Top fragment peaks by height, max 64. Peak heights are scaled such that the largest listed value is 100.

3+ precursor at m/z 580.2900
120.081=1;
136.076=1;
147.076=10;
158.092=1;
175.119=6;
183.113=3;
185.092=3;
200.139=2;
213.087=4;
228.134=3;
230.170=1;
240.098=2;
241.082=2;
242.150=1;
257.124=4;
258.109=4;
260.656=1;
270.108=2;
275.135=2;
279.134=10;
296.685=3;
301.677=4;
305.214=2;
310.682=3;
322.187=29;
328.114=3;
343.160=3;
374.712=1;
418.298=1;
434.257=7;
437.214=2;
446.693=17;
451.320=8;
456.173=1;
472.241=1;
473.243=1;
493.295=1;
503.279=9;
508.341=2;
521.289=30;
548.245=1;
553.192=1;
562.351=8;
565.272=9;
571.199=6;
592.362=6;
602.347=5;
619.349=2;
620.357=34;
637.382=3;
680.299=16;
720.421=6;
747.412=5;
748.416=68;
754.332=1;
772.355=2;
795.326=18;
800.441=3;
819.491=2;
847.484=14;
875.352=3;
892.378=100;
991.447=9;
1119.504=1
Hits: {"(tmtpro)-ESVQVPDDQDFR": "99%"}
Mods: a TMTpro tag on the N-terminus
Chemical formula: C68[13C]7H116N18[15N]2O27
Theoretical neutral mass: 1737.8494 Da
Precursor mass error: -0.7 ppm
Matched intensity: 81%
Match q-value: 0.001
Species: Mus musculus
Residues the ladder does not order: none
Fragment ions:
120.081=1 [F immonium];
136.076=1 [unknown];
147.076=10 [unknown];
158.092=1 [y1-NH3];
175.119=6 [y1];
183.113=3 [unknown];
185.092=3 [internal PD-CO];
200.139=2 [internal VQ-CO];
213.087=4 [internal PD];
228.134=3 [internal VQ];
230.170=1 [unknown];
240.098=2 [unknown];
241.082=2 [unknown];
242.150=1 [unknown];
257.124=4 [unknown];
258.109=4 [unknown];
260.656=1 [unknown];
270.108=2 [unknown];
275.135=2 [unknown];
279.134=10 [unknown];
296.685=3 [unknown];
301.677=4 [unknown];
305.214=2 [tag ion];
310.682=3 [unknown];
322.187=29 [y2];
328.114=3 [internal PDD];
343.160=3 [unknown];
374.712=1 [unknown];
418.298=1 [unknown];
434.257=7 [b1];
437.214=2 [y3];
446.693=17 [y7^2];
451.320=8 [unknown];
456.173=1 [internal PDDQ];
472.241=1 [unknown];
473.243=1 [unknown];
493.295=1 [a2];
503.279=9 [b2-H2O];
508.341=2 [unknown];
521.289=30 [b2];
548.245=1 [y4-NH3];
553.192=1 [unknown];
562.351=8 [unknown];
565.272=9 [y4];
571.199=6 [internal PDDQD];
592.362=6 [a3];
602.347=5 [b3-H2O];
619.349=2 [unknown];
620.357=34 [b3];
637.382=3 [unknown];
680.299=16 [y5];
720.421=6 [a4];
747.412=5 [unknown];
748.416=68 [b4];
754.332=1 [unknown];
772.355=2 [unknown];
795.326=18 [y6];
800.441=3 [unknown];
819.491=2 [a5];
847.484=14 [b5];
875.352=3 [y7-NH3];
892.378=100 [y7];
991.447=9 [y8];
1119.504=1 [y9]

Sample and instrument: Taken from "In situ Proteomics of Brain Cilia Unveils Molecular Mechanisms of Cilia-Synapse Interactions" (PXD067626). The sample under study is from Mus musculus. The sample: extract: streptavidin-enriched biotinylated proteins; fraction: fraction 1. Cleavage enzyme: trypsin. Fragmentation was done with HCD.